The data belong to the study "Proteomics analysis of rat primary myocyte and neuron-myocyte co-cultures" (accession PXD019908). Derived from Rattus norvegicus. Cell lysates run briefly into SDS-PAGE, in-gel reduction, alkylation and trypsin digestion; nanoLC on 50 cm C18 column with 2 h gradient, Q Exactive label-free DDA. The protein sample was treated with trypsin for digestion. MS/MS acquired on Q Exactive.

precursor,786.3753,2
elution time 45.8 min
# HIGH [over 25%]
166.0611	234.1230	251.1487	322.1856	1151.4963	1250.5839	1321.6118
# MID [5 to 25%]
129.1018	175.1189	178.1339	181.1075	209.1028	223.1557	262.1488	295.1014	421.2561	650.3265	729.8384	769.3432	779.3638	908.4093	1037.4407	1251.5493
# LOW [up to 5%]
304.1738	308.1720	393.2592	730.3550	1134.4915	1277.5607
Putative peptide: LHAVNEEEC(cam)TTLR, 0.99
Modified residues: carbamidomethylation on C9; Formula: C64H106N20O24S; Backbone bonds with an ion: 9 of 12; Order not fixed by the main ion series: C9-L12
Peak annotations: 175.1189: y1, 650.3265: y5, 779.3638: y6, 908.4093: y7, 1037.4407: y8, 1151.4963: y9, 1250.5839: y10, 1321.6118: y11, 729.8384: y12 2+, 251.1487: b2, 322.1856: b3, 421.2561: b4, 1134.4915: y9-NH3, 304.1738: b3-H2O, 223.1557: a2, 393.2592: a4, 181.1075: internal-HA-CO, 209.1028: internal-HA, 308.1720: internal-HAV